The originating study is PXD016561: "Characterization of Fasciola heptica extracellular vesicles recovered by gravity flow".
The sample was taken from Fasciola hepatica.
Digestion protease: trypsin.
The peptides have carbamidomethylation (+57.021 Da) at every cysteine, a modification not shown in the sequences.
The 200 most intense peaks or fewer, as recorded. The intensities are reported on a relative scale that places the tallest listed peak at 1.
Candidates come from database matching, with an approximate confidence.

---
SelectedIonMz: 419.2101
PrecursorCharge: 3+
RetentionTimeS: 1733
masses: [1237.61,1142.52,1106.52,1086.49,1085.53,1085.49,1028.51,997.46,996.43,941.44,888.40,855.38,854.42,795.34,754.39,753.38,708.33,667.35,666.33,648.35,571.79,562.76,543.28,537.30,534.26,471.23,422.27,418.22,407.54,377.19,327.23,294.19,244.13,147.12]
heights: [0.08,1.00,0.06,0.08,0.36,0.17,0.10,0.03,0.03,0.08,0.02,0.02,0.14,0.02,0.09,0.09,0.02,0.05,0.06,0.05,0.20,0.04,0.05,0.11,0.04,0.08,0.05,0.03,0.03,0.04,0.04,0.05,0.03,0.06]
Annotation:
- 422.27: y3 +KFK
- 537.30: y4 +D
- 753.38: y6 +SE
- 377.19: y6++
- 854.42: y7 +T
- 941.44: y8 +S
- 471.23: y8++
- 1085.49: y10 +GS
- 1142.52: y11 +G
- 534.26: y10-H2O++
- 562.76: y11-H2O++
- 1086.49: y10 iso1
Peptide: LGGSSTSEDKFK
Confidence: near certain
PTMs: none
Chemical formula: C53H86N14O21
Share of listed intensity explained: 57%
From protein: LITAF domain-containing protein (D915_009880, A0A4E0R9K3)
Position in protein: 56-67
Species: Fasciola hepatica
Measured neutral mass: 1254.608 Da
Residues whose order the peaks leave open: G3-S4, S7-E8, K10-K12